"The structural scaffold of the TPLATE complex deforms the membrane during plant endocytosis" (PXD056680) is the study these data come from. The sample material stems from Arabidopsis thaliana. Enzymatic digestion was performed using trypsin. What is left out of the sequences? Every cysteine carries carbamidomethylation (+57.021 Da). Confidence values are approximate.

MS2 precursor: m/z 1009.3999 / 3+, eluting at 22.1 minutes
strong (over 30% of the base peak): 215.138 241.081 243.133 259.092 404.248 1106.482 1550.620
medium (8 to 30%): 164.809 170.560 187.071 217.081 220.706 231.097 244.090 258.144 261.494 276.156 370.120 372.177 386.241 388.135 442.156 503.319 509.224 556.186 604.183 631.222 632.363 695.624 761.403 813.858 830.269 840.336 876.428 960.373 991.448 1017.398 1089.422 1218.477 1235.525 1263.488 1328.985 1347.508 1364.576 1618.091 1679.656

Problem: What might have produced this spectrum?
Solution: IEEESENEEEEEGEEEDDDEEVKEK (99%)

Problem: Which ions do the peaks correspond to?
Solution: 215.138 -> a2 | 243.133 -> b2 | 241.081 -> int(EE-H2O) | 259.092 -> int(EE) | 404.248 -> y3 | 1106.482 -> y9 | 1550.620 -> y13 | 503.319 -> y4 | 1235.525 -> y10 | 258.144 -> y2-H2O | 1679.656 -> y14 | 1364.576 -> y11 | 761.403 -> y6 | 876.428 -> y7 | 991.448 -> y8 | 372.177 -> b3 | 276.156 -> y2 | 1263.488 -> y21++ | 632.363 -> y5 | 388.135 -> int(EEE) | 386.241 -> y3-H2O | 217.081 -> int(ES) | 187.071 -> int(EG) | 960.373 -> b8 | 1218.477 -> b10 | 231.097 -> int(EE-CO) | 1347.508 -> b11 | 1089.422 -> b9 | 840.336 -> y14++

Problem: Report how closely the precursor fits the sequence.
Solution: The error is +2.9 ppm relative to the theoretical m/z of 1009.3970.

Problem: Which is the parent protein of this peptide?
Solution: Protein TPLATE (TPLATE, F4J8D3), residues 1096 to 1120; number of other genes with the same peptide: 1.

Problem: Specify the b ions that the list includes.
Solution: b2, b3, b8, b9, b10 and b11.